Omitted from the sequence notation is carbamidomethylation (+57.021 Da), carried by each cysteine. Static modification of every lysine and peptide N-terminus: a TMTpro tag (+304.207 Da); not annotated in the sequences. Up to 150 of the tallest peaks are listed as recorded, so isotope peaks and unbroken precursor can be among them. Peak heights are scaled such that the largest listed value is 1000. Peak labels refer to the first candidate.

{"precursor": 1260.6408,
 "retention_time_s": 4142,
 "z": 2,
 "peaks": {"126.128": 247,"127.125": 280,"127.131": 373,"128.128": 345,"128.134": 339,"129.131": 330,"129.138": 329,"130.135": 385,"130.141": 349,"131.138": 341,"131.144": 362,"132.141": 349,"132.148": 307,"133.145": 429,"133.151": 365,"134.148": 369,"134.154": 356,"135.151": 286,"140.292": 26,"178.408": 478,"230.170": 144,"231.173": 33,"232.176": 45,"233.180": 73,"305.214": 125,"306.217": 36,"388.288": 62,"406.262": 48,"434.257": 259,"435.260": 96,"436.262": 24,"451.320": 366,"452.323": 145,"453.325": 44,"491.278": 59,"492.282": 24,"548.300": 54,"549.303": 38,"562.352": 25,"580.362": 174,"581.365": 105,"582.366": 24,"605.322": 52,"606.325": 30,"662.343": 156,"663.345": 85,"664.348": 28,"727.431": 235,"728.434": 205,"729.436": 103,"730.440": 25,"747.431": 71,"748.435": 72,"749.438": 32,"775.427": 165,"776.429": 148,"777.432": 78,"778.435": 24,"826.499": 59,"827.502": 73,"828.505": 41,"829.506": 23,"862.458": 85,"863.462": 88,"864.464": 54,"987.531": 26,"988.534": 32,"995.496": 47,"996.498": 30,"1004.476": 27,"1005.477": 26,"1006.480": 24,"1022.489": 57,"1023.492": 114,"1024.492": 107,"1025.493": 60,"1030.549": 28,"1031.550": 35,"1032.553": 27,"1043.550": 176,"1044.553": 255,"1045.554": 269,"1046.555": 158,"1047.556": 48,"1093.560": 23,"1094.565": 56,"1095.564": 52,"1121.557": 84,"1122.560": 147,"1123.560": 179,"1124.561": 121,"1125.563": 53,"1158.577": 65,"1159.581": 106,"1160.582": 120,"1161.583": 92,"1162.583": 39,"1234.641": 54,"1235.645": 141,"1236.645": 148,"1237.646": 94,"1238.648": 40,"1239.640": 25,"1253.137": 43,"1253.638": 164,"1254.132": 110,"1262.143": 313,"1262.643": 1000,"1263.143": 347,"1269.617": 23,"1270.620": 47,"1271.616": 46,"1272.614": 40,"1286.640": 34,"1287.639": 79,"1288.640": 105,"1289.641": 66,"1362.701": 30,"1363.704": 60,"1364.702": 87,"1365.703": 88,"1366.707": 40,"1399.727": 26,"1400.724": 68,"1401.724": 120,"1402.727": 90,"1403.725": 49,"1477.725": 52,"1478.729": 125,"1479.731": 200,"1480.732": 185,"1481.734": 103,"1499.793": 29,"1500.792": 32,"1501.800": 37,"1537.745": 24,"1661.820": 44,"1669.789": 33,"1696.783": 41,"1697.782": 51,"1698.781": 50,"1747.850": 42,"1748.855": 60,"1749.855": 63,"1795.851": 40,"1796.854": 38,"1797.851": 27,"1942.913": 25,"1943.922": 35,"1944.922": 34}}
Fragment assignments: 126.128 -> reporter | 127.125 -> reporter | 127.131 -> reporter | 128.128 -> reporter | 128.134 -> reporter | 129.131 -> reporter | 129.138 -> reporter | 130.135 -> reporter | 130.141 -> reporter | 131.138 -> reporter | 131.144 -> reporter | 132.141 -> reporter | 132.148 -> reporter | 133.145 -> reporter | 133.151 -> reporter | 134.148 -> reporter | 134.154 -> reporter | 135.151 -> reporter | 305.214 -> intact tag | 306.217 -> intact tag iso1 | 406.262 -> a1 | 434.257 -> b1 | 435.260 -> b1 iso1 | 436.262 -> b1 iso2 | 451.320 -> y1 | 452.323 -> y1 iso1 | 453.325 -> y1 iso2 | 491.278 -> b2 | 492.282 -> b2 iso1 | 548.300 -> b3 | 549.303 -> b3 iso1 | 562.352 -> y2-H2O | 580.362 -> y2 | 581.365 -> y2 iso1 | 582.366 -> y2 iso2 | 605.322 -> b4 | 606.325 -> b4 iso1 | 662.343 -> b5 | 663.345 -> b5 iso1 | 664.348 -> b5 iso2 | 727.431 -> y3 | 728.434 -> y3 iso1 | 729.436 -> y3 iso2 | 730.440 -> y3 iso3 | 747.431 -> a6 | 775.427 -> b6 | 776.429 -> b6 iso1 | 777.432 -> b6 iso2 | 778.435 -> b6 iso3 | 826.499 -> y4 | 862.458 -> b7 | 863.462 -> b7 iso1 | 864.464 -> b7 iso2 | 1004.476 -> b8-H2O | 1005.477 -> b8-H2O iso1 | 1006.480 -> b8-H2O iso2 | 1022.489 -> b8 | 1043.550 -> y6 | 1093.560 -> a9 | 1121.557 -> b9 | 1158.577 -> y7 | 1234.641 -> b10 | 1269.617 -> y8-NH3 | 1286.640 -> y8 | 1362.701 -> b11 | 1399.727 -> y9 | 1477.725 -> b12
Possible sequences: {"EGGGGISCVLQDGCVFEK": "confident"}
PTMs: only the fixed ones
Chemical formula: C95[13C]14H176N24[15N]4O35S2
Calculated mass: 2519.2645 Da
Precursor mass error: +1.0 ppm
Share of listed intensity explained: 56%
Bond coverage: 16 of 17
From protein: Oxygen-dependent coproporphyrinogen-III oxidase, mitochondrial (CPOX, P36551)
Residues: 185-202
Protein's organism: Homo sapiens
Measured neutral mass: 2519.267 Da
Residues whose order the peaks leave open: G13-C14

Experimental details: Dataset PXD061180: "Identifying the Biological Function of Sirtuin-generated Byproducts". Source species: Homo sapiens. Sample conditions: strain: HCT116; material: cell lysate; extract: soluble fraction after 48-58 °C heat gradient; multiplexed treatments: water control, O-acetyl-ADP-ribose, ADP-ribose, nicotinamide, NAD, AMP (1 mM each). The proteins underwent trypsin digestion. Tandem mass spectra were obtained on Orbitrap Fusion Lumos by means of HCD fragmentation.